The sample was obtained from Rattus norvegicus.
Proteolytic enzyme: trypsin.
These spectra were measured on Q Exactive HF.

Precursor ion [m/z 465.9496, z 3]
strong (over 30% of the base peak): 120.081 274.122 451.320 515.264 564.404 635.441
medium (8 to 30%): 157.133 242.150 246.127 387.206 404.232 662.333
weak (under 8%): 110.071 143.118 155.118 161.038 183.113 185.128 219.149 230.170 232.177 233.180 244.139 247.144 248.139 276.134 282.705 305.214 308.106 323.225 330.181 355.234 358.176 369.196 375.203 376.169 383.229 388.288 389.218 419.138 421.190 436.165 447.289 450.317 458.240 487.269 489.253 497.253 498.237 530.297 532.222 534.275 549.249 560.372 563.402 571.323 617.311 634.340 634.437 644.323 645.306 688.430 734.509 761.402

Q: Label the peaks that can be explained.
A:
  120.081 immonium F
  157.133 int AI-CO
  185.128 int AI
  219.149 int FV-CO
  242.150 int LQ
  246.127 a(2)
  247.144 int FV
  248.139 int QF-CO
  274.122 b(2)
  276.134 int QF
  282.705 y(2)^2
  305.214 intact tag
  355.234 int ILQ
  369.196 b(3)-H2O
  375.203 int QFV
  387.206 b(3)
  389.218 int LQF
  451.320 y(1)
  487.269 a(4)
  497.253 b(4)-H2O
  498.237 b(4)-NH3
  515.264 b(4)
  564.404 y(2)
  634.340 a(5)
  635.441 y(3)
  644.323 b(5)-H2O
  645.306 b(5)-NH3
  662.333 b(5)
  734.509 y(4)
  761.402 b(6)

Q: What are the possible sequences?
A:
  C(+57.02)ILQFVAIK(+304.21) | 99%

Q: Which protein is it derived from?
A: ADP-ribose pyrophosphatase, mitochondrial (Nudt9, Q5XIG0), residues 195 to 203.

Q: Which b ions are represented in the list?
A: b2, b3, b4, b5 and b6.

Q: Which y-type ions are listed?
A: y1, y2, y3 and y4.

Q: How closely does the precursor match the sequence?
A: Expected m/z 465.9500; deviation -0.8 ppm.